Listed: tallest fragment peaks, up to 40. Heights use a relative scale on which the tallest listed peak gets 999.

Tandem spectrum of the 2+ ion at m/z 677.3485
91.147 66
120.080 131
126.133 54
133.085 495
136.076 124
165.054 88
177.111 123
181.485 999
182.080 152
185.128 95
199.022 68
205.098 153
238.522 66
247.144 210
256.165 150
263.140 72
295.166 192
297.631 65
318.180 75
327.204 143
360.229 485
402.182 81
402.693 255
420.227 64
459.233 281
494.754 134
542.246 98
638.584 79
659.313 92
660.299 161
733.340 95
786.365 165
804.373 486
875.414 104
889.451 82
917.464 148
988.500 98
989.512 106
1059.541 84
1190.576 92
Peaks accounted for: 182.080 y1 | 295.166 y2 | 733.340 b6 | 804.373 b7 | 917.464 b8 | 988.500 b9 | 1059.541 b10 | 786.365 b7-H2O | 205.098 a2 | 256.165 int. AIA | 327.204 int. AIAA | 402.182 int. C(cam)LQ | 136.076 imm Y
Putative peptide: TMC(cam)LQVAIAALY (0.99)
Modified residues: carbamidomethylation on C3
Chemical formula: C60H100N14O17S2
Matched intensity: 31%
Bond coverage: 6 of 11
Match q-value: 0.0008
Precursor neutral mass: 1352.682 Da
Stretches of unproven order: T1-V6

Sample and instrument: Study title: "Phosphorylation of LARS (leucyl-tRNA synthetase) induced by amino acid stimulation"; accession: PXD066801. Sample origin: Homo sapiens. Conditions of this sample: strain: HEK293T; material: cells; genotype: overexpression of FLAG-tagged LARS; extract: anti-FLAG affinity purification, in-gel digest of LARS band. The peptides come from proteins digested with trypsin. Which instrument? Orbitrap Eclipse.